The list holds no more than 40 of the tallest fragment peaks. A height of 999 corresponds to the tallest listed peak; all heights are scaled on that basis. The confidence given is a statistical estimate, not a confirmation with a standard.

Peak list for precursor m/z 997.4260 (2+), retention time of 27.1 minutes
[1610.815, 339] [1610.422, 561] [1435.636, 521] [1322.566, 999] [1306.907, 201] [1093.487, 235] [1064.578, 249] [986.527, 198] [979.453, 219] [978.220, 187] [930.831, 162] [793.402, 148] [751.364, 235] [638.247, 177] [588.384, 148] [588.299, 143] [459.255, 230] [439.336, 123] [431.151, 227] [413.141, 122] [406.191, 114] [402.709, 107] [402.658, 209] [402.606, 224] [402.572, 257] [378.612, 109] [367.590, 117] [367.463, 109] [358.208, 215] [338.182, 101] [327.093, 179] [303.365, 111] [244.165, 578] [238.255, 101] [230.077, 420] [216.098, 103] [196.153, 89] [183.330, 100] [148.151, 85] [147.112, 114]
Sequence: NDNSQIDNNNNYETNPK
Conf.: 0.99
PTMs: none
Precursor error: -1.8 ppm
Observed mass: 1992.837 Da
Stretches of unproven order: N1-D2, N3-S4, D7-N8
Fragment ions:
  147.11 y1
  216.10 int. SQ
  230.08 b2
  244.17 y2
  327.09 b3-NH3
  358.21 y3
  413.14 b4-H2O
  431.15 b4
  459.26 y4
  588.30 y5
  751.36 y6
  979.45 y8
  1093.49 y9
  1322.57 y11
  1435.64 y12

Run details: Biological source: Schistosoma mansoni. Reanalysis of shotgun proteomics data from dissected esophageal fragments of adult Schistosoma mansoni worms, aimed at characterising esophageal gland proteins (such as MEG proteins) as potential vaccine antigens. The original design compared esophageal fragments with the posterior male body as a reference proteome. Experimental condition: material: esophageal fragment of adult worm; time: adult, 45 days after mouse infection. The protease used was trypsin. Spectra were acquired on Q Exactive HF.